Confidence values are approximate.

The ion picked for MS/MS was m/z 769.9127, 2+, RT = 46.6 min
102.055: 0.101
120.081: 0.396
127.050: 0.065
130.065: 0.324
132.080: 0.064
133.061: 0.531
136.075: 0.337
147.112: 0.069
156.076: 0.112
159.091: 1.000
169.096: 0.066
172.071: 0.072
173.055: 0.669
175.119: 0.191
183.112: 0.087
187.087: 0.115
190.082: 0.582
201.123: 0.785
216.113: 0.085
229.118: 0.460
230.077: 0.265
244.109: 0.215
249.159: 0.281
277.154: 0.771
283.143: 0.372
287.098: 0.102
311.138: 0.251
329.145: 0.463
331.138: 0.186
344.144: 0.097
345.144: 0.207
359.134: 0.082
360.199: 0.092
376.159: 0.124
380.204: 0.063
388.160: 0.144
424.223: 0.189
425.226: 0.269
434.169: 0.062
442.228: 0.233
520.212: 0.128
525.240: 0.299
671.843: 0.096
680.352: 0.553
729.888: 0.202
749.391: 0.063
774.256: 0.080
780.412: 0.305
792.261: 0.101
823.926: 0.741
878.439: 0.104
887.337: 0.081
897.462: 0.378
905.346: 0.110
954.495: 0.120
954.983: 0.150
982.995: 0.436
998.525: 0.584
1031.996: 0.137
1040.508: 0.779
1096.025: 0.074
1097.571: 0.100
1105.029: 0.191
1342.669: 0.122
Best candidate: DNVLVPEIANEVAR (confidence 90%)
Calculated mass: 1537.8100 Da
Explained intensity: 14%
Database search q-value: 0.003
Order not shown by the fragments: D1-N2, P6-A13
Peaks accounted for:
102.055 E immonium
175.119 y1+
230.077 b2+
311.138 b3-H2O+
329.145 b3+
424.223 b4-H2O+
442.228 b4+
998.525 y9+
Probable second peptide in the scan: VEDGNFSTVPLRDEFLENAR [z=3] - b2+ 229.118, b3+ 344.144, y3+ 360.199, y6+ 749.391, y7+ 878.439

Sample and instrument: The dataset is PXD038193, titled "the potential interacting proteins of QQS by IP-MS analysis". The sample originates from Arabidopsis thaliana. Sample details: material: anthers; time: flower stage 12-15; genotype: QQS overexpression (35S:QQS-Flag); extract: anti-FLAG immunoprecipitation. Proteins were subjected to digestion with trypsin. Spectra from LTQ, fragmentation method HCD.